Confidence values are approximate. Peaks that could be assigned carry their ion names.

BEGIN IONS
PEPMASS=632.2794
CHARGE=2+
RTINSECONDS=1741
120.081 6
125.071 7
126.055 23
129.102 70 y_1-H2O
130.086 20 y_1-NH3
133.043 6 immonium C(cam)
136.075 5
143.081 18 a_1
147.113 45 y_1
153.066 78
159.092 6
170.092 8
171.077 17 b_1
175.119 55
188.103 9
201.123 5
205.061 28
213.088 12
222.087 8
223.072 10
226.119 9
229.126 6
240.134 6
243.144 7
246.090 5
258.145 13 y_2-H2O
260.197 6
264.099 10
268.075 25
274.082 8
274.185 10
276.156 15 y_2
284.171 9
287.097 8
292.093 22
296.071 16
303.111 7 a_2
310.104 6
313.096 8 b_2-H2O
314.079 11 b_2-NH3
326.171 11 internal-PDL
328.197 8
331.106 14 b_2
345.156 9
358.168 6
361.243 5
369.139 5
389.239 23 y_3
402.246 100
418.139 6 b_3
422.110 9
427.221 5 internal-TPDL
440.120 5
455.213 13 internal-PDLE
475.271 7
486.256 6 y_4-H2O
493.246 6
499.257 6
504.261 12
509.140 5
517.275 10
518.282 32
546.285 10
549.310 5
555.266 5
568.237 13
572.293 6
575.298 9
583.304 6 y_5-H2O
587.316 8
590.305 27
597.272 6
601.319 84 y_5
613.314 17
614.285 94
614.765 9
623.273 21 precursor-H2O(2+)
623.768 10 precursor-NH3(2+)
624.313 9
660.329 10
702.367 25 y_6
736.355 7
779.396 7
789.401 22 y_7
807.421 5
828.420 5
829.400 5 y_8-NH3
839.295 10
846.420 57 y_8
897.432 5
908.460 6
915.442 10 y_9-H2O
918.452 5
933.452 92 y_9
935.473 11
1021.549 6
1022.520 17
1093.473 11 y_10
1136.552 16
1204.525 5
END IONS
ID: [Acetyl]-QC[Carbamidomethyl]SGSTPDLEK (probable)
PTMs: acetylation on the N-terminus and carbamidomethylation on C2; Mass error: -0.5 ppm; Matched intensity: 40%; Cleavages seen: 9 of 10; Neutral mass: 1262.544 Da

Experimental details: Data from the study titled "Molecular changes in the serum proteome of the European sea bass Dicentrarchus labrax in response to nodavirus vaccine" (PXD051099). The sample derives from Dicentrarchus labrax. Experimental condition: material: blood serum. The digesting enzyme was trypsin. Measured on Orbitrap Exploris 480.